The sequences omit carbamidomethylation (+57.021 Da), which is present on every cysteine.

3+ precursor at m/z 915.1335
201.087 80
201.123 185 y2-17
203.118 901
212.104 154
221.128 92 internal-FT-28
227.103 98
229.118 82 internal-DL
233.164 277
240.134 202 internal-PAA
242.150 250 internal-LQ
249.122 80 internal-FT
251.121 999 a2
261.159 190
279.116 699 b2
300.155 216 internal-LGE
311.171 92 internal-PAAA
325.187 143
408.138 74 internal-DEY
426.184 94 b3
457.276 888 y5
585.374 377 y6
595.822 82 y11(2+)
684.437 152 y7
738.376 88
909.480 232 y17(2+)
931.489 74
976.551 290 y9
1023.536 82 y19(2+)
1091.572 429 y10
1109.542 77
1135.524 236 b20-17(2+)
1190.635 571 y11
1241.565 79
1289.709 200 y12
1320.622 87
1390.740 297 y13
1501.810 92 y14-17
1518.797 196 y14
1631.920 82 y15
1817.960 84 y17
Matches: {"FMFTNGDLGELQTVVDEYVKPAAAK": 0.90}
Chemical formula: C124H191N29O39S
Monoisotopic mass: 2742.3575 Da
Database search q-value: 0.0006
From protein: 60S acidic ribosomal protein P0 (PANT1444_LOCUS3952, A0A7S0E6J0)
Residues: 87-111
Species: Phaeocystis antarctica
Measured neutral mass: 2742.379 Da
Peptide ends: one end was not made by the enzyme
Order taken from the database: F1-M2, T4-G6, D7-L8, G9-E10, E17-Y18, P21-K25

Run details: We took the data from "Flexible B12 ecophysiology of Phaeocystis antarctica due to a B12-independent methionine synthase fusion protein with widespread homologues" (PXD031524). Sample origin: Phaeocystis antarctica. The study examines how the Antarctic haptophyte Phaeocystis antarctica responds to a matrix of iron and vitamin B12 conditions, testing whether it requires B12. Cultures were analysed by label-free shotgun proteomics with proteogenomics, which detected a B12-independent methionine synthase fusion protein (MetE-fusion). For digestion, trypsin was used. Spectrometer: Q Exactive.